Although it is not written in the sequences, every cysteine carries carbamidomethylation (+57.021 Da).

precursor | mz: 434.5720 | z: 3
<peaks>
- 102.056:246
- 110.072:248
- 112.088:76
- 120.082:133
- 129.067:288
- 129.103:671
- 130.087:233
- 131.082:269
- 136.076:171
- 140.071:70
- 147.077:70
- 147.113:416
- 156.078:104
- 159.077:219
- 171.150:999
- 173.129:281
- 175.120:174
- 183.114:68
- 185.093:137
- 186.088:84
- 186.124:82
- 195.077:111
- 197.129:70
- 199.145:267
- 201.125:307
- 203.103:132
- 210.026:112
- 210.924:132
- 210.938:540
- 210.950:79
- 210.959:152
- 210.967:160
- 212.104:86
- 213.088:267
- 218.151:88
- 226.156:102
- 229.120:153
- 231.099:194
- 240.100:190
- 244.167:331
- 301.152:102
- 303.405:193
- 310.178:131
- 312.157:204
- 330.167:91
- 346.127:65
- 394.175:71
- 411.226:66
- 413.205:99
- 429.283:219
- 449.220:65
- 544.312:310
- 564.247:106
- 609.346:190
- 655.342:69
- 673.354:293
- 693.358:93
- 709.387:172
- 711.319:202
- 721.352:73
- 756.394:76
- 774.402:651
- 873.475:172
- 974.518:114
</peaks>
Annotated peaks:
immonium E: 102.056
y1-H2O: 129.103
y1-NH3: 130.087
y1: 147.113
a2: 171.150
b2: 199.145
y2-H2O: 226.156
y2: 244.167
internal DGK: 301.152
b3-H2O: 310.178
internal VET-H2O: 312.157
internal VET: 330.167
internal TED: 346.127
b4-H2O: 411.226
y4: 429.283
y5: 544.312
y6-H2O: 655.342
y6: 673.354
y7-H2O: 756.394
y7: 774.402
y8: 873.475
y9: 974.518
Candidate: VVETVTEDGKPK
Confidence: 99%
Modifications: none; Molecular formula: C56H96N14O21; Monoisotopic mass: 1300.6874 Da; Matched intensity: 47%; Bonds covered: 9 of 11; Protein match: Titin (sls, Q9I7U4); Observed mass: 1300.694 Da

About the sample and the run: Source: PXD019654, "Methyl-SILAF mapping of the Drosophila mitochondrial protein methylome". Taxon: Drosophila melanogaster. Cleaved with trypsin. Fragmentation | HCD.